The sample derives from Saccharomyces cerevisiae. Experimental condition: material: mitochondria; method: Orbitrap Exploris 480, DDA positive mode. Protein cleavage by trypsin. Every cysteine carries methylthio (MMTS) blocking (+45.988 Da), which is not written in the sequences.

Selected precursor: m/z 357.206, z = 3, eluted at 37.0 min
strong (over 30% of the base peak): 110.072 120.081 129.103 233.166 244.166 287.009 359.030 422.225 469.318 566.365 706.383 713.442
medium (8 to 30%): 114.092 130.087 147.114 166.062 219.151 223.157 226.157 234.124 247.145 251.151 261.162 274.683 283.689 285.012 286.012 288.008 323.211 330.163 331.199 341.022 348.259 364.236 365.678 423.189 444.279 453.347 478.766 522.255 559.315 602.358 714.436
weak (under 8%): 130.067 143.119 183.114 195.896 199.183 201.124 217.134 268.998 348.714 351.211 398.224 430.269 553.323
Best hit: LISDHFLPK (very high)
Modified residues: none | Formula: C51H80N12O13 | Calculated mass: 1068.5968 Da | Matched intensity: 28% | Species: Saccharomyces cerevisiae | Neutral mass: 1068.596 Da | Order taken from the database: S3-L7
Peaks accounted for:
H immonium 110.072
F immonium 120.081
y1-H2O 129.103
y1-NH3 130.087
y1 147.114
a2 199.183
y2-H2O 226.157
y2 244.166
y7^2 422.225
y8^2 478.766